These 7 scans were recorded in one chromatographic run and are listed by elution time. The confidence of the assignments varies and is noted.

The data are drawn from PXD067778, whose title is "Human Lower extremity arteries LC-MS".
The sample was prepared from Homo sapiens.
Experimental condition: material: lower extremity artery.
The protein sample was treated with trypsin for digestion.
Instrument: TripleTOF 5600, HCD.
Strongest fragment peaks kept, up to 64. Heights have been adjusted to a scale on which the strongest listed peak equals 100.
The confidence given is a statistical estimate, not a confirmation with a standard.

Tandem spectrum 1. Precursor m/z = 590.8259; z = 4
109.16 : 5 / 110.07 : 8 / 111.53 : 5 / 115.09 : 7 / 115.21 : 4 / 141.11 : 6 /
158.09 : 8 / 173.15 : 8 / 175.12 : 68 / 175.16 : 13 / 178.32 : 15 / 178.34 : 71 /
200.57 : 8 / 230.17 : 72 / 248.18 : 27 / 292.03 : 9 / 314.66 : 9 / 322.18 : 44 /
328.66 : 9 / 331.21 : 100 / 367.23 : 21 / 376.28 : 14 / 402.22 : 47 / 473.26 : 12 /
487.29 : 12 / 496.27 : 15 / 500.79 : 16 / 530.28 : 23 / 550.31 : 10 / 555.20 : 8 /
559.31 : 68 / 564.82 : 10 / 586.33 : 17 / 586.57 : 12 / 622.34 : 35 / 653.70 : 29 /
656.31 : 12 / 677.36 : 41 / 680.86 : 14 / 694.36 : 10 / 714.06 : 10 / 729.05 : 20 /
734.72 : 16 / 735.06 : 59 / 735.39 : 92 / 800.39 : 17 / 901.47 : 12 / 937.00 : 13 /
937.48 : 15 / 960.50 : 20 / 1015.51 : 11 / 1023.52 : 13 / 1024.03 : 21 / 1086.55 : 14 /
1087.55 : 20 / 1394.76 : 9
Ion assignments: y1 (175.12) | y3 (331.21) | y7++ (487.29) | y9++ (559.31) | y12++ (680.86) | y16+++ (653.70) | b2 (402.22) | b3 (473.26) | b4 (530.28) | b6++ (500.79) | b8++ (564.82) | b9++ (622.34) | b11++ (694.36) | b15+++ (677.36) | y1-NH3 (158.09) | y9-H2O++ (550.31) | precursor-H2O++++ (586.33) | precursor-NH3++++ (586.57) | intact tag (230.17)
ID: [TMT6plex]-GDAGP[Oxidation]K[TMT6plex]GADGSP[Oxidation]GK[TMT6plex]DGVR
Probability: 75%
Other possibilities: other, probability 25%

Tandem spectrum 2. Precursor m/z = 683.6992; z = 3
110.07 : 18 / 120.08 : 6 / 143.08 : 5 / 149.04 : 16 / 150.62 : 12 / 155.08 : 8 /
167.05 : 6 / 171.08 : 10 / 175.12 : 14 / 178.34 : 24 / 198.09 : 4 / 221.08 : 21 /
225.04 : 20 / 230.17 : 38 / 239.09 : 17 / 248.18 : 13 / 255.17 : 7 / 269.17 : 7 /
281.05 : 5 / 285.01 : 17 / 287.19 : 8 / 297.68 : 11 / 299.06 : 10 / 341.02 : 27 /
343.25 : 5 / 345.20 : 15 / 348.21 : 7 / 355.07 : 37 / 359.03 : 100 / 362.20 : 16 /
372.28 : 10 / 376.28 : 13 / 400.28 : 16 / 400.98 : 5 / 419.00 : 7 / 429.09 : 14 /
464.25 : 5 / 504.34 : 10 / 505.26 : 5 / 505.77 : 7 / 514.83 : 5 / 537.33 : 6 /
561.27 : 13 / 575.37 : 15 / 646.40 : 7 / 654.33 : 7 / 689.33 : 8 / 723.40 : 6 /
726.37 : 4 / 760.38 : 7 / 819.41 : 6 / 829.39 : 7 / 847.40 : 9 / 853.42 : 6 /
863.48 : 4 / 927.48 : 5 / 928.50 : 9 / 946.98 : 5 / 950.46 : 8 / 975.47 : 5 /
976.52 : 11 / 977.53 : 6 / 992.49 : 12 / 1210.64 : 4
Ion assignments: y1 (175.12) | y10++ (505.26) | b1 (287.19) | b2 (400.28) | b3 (537.33) | b3++ (269.17) | b4++ (297.68) | b5 (723.40) | b5++ (362.20) | b7 (927.48) | b7++ (464.25) | b10 (1210.64) | y6-NH3 (654.33) | y10-NH3 (992.49) | a2 (372.28) | imm H (110.07) | imm F (120.08) | intact tag (230.17)
ID: [TMT6plex]-GLHGEFGLP[Oxidation]GPAGPRGER
Probability: 70%
Other possibilities: other, probability 30%

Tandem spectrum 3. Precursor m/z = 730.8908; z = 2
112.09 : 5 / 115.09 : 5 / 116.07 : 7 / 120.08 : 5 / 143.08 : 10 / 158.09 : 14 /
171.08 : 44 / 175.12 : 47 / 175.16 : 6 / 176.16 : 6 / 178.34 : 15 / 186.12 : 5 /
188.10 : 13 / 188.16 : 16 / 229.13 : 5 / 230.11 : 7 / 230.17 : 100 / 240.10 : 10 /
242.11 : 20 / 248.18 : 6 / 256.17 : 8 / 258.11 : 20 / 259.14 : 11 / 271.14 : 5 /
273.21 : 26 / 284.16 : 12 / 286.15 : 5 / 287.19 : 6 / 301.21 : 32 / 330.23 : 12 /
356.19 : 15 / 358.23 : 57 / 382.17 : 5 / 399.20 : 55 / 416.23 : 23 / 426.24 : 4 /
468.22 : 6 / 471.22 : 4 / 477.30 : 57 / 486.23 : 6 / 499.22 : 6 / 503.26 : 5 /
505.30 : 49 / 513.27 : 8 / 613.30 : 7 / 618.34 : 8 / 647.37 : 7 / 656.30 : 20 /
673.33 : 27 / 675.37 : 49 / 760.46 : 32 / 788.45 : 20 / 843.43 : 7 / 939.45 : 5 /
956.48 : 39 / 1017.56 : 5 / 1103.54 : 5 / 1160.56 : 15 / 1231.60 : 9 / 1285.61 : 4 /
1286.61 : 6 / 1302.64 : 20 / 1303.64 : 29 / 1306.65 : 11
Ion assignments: y1 (175.12) | y4 (416.23) | y5 (503.26) | y7 (673.33) | y9 (843.43) | y10 (956.48) | y11 (1103.54) | y12 (1160.56) | b1 (301.21) | b2 (358.23) | b3 (505.30) | b4 (618.34) | b5 (675.37) | b6 (788.45) | y1-NH3 (158.09) | y2-NH3 (229.13) | y3-NH3 (286.15) | y4-NH3 (399.20) | y5-NH3 (486.23) | y7-NH3 (656.30) | y10-NH3 (939.45) | a1 (273.21) | a2 (330.23) | a3 (477.30) | a5 (647.37) | a6 (760.46) | int P[Oxidation]G-CO (143.08) | int P[Oxidation]G (171.08) | int P[Oxidation]GS-H2O (240.10) | int P[Oxidation]GA (242.11) | int P[Oxidation]GS (258.11) | int P[Oxidation]GL (284.16) | int P[Oxidation]GSP[Oxidation]GA (499.22) | imm R-NH3 (112.09) | imm F (120.08) | intact tag (230.17)
ID: [TMT6plex]-AGFP[Oxidation]GLP[Oxidation]GSP[Oxidation]GAR
Probability: 75%
Other possibilities: other, probability 25%

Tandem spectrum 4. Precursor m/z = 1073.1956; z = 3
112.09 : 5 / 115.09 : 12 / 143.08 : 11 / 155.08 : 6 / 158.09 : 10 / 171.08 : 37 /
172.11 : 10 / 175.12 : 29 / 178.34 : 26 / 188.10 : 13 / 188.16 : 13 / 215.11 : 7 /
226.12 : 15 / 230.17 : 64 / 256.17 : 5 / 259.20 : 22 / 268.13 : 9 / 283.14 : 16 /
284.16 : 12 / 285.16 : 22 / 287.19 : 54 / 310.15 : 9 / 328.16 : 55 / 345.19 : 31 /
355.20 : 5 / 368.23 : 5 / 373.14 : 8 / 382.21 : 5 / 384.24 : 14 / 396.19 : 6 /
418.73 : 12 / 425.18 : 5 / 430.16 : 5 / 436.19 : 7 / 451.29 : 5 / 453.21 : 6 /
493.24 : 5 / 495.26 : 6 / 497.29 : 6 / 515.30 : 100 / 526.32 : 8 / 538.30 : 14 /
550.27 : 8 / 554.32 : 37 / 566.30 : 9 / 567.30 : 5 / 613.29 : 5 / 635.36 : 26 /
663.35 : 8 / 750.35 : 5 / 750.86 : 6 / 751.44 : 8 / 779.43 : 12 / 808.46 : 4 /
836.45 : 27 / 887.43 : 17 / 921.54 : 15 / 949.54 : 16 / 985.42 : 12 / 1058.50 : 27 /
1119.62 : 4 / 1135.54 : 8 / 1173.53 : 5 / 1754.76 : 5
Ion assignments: y1 (175.12) | y3 (345.19) | y5 (515.30) | y9 (887.43) | y11 (1058.50) | y12 (1173.53) | y15++ (750.35) | b1 (287.19) | b2 (384.24) | b3 (497.29) | b4 (554.32) | b6 (779.43) | b7 (836.45) | b8 (949.54) | b10 (1119.62) | y1-NH3 (158.09) | y2-NH3 (215.11) | y3-NH3 (328.16) | a1 (259.20) | a4 (526.32) | a6 (751.44) | a7 (808.46) | a8 (921.54) | int P[Oxidation]G-CO (143.08) | int GP (155.08) | int P[Oxidation]G (171.08) | int PQ (226.12) | int PP[Oxidation]G (268.13) | int GPQ (283.14) | int GLP[Oxidation] (284.16) | int P[Oxidation]GLA (355.20) | int P[Oxidation]GSD (373.14) | int P[Oxidation]GPQ (396.19) | int P[Oxidation]GSDG (430.16) | int P[Oxidation]GPQG (453.21) | int PP[Oxidation]GPQ (493.24) | int PP[Oxidation]GPQG (550.27) | int P[Oxidation]GPQGL (566.30) | imm R-NH3 (112.09) | intact tag (230.17) | y15++ isotope (750.86)
ID: [TMT6plex]-GPP[Oxidation]GPQGLP[Oxidation]GLAGTAGEP[Oxidation]GRDGNP[Oxidation]GSDGLP[Oxidation]GR
Probability: 40%
Other possibilities: other, probability 60%

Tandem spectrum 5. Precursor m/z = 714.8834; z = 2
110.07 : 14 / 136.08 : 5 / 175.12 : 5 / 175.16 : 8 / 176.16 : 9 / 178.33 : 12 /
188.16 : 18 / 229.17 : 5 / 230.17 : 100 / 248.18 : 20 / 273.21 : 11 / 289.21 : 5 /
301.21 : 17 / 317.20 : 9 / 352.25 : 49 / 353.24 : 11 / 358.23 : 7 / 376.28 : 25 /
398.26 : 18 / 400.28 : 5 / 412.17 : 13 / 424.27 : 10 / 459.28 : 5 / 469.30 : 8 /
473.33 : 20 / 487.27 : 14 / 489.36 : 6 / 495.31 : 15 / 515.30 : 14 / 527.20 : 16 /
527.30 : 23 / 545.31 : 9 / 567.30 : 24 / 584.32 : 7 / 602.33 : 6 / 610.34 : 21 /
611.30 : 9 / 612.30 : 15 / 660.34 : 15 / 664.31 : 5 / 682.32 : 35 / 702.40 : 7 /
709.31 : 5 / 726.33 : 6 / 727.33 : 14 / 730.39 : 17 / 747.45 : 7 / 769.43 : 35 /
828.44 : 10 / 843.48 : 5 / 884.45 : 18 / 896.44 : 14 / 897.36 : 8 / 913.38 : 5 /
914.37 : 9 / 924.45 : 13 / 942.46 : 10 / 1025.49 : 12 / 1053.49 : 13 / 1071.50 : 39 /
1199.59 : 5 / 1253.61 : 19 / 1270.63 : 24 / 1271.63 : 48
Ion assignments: y1 (376.28) | y2 (527.30) | y4 (769.43) | y5 (884.45) | b1 (317.20) | b3 (545.31) | b4 (660.34) | b7 (1053.49) | a1 (289.21) | a7 (1025.49) | intact tag (230.17)
ID: [TMT6plex]-SIDDLEEK[TMT6plex] + a sodium ion in place of a proton (+21.982 Da) (site open)
Probability: 90%

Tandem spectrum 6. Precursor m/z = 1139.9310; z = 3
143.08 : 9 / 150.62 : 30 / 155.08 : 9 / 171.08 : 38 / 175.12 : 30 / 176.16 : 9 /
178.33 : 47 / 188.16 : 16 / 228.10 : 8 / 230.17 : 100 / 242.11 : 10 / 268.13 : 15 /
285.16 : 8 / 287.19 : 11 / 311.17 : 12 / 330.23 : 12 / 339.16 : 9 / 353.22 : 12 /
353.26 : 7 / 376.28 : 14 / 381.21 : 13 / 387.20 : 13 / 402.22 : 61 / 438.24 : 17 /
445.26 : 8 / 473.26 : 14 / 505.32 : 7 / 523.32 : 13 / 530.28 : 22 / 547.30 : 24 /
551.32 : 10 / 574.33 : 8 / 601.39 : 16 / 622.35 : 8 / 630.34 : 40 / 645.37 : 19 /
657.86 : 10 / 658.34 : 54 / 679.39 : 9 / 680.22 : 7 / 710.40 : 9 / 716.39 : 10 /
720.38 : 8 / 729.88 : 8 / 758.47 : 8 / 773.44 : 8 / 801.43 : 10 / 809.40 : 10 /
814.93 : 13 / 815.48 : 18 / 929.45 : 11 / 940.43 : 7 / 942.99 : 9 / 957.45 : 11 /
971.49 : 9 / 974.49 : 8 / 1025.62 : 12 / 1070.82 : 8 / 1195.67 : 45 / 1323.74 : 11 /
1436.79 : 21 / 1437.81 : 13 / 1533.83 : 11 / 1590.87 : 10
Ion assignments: y1 (175.12) | y6 (574.33) | y7 (645.37) | y8 (758.47) | y9 (815.48) | y11 (1025.62) | y13 (1195.67) | y15 (1323.74) | y16 (1436.79) | y17 (1533.83) | y18 (1590.87) | b1 (287.19) | b2 (402.22) | b3 (473.26) | b4 (530.28) | b5 (658.34) | b8 (957.45) | b9++ (657.86) | b11++ (729.88) | b13++ (814.93) | b16++ (942.99) | y4-NH3 (387.20) | b8-NH3 (940.43) | a3 (445.26) | a5 (630.34) | int P[Oxidation]G-CO (143.08) | int GP (155.08) | int P[Oxidation]G (171.08) | int QP[Oxidation] (242.11) | int GPP[Oxidation] (268.13) | int P[Oxidation]GPL (381.21) | int P[Oxidation]GPLG (438.24) | int P[Oxidation]GPLGI (551.32) | int P[Oxidation]GEK[TMT6plex]GS (801.43) | intact tag (230.17)
ID: [TMT6plex]-GDAGQP[Oxidation]GEK[TMT6plex]GSP[Oxidation]GAQGPP[Oxidation]GAP[Oxidation]GPLGIAGITGAR
Probability: 70%
Other possibilities: other, probability 30%

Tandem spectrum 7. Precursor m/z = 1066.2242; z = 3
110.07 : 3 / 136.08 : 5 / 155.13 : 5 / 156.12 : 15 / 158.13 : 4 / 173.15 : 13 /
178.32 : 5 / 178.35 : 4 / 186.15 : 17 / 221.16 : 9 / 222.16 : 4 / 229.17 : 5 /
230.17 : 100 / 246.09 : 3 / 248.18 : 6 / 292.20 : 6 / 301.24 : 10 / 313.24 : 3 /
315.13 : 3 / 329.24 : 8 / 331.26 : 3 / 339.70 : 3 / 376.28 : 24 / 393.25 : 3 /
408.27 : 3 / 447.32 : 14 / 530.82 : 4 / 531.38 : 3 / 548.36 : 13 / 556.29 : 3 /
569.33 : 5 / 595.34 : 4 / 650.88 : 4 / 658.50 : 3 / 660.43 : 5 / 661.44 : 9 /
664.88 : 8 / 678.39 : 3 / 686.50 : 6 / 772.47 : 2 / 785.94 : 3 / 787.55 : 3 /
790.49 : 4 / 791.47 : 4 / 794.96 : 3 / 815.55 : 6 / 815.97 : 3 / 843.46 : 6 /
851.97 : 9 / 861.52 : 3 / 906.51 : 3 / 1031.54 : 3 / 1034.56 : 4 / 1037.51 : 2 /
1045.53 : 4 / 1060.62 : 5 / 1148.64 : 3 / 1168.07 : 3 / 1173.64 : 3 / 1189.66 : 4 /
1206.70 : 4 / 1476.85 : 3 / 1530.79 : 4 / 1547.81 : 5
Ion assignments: y1 (376.28) | y2 (447.32) | y3 (548.36) | y4 (661.44) | y5 (790.49) | b1 (329.24) | b2 (686.50) | b3 (815.55) | b3++ (408.27) | b5 (1060.62) | b5++ (530.82) | b6 (1189.66) | b6++ (595.34) | b10++ (851.97) | b13++ (1045.53) | b15++ (1168.07) | b7-NH3++ (664.88) | b9-NH3++ (785.94) | b10-NH3++ (843.46) | a1 (301.24) | a2 (658.50) | a3 (787.55) | int NAE (315.13) | intact tag (230.17)
ID: [TMT6plex]-VK[TMT6plex]EMNERLEDEEEMNAELTAK[TMT6plex] picked at isotope +1
Probability: 99%
Molecular formula: C126[13C]12H230N31[15N]3O47S2
Bonds covered: 13 of 20